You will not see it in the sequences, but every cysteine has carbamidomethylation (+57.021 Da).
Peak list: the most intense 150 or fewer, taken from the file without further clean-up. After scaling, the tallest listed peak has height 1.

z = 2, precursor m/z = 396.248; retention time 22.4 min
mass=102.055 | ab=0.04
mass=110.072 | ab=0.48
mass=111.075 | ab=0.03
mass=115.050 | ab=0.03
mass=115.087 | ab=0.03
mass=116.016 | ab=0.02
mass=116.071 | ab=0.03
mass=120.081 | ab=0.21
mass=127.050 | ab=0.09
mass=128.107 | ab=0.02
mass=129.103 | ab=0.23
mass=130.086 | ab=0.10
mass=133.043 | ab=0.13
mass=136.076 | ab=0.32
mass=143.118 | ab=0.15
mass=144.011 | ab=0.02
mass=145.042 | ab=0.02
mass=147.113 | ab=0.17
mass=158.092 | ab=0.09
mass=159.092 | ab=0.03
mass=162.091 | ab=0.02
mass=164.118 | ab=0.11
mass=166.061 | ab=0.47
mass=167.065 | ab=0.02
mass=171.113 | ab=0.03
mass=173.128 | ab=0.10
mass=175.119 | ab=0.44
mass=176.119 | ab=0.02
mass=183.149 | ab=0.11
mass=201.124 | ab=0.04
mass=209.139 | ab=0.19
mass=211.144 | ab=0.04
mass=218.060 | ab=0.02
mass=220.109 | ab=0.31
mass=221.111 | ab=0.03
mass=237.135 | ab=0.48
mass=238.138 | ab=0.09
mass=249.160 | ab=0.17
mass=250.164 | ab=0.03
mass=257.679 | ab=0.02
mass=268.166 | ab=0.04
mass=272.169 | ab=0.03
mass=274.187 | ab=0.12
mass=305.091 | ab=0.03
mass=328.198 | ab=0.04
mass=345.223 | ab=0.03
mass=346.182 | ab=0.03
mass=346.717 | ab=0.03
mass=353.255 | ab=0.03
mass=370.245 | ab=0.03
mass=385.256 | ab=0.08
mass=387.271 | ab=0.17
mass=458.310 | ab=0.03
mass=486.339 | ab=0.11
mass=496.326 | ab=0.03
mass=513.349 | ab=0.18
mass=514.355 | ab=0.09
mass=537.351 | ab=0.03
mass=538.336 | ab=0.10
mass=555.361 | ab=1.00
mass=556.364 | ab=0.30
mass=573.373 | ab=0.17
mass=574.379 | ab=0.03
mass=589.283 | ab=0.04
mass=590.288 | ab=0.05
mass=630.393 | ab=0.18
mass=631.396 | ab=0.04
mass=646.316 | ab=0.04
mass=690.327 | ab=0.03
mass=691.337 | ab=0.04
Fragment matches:
m/z 175.12: y1
m/z 345.22: y3
m/z 458.31: y4
m/z 555.36: y5
m/z 346.72: y6++
m/z 237.14: b2
m/z 158.09: y1-NH3
m/z 328.20: y3-NH3
m/z 538.34: y5-NH3
m/z 209.14: a2
m/z 268.17: int PIG
m/z 110.07: Imm-H
m/z 111.08: Imm-H isotope
m/z 238.14: b2 isotope
m/z 556.36: y5 isotope
Proposed sequence: VHPIGIR (confidence 98%)
Mods: none
Elemental formula: C36H62N12O8
Neutral mass: 790.481 Da
Order not shown by the fragments: G5-I6
Likely interfering peptide: CGSVLVR, 2+, precursor 395.72. Ions: b2 218.06, y2 274.19, b3 305.09, y3 387.27, y4 486.34, y5 573.37, y6 630.39

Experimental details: Proteolytic enzyme: trypsin. Instrument: Q Exactive HF (fragmentation by HCD).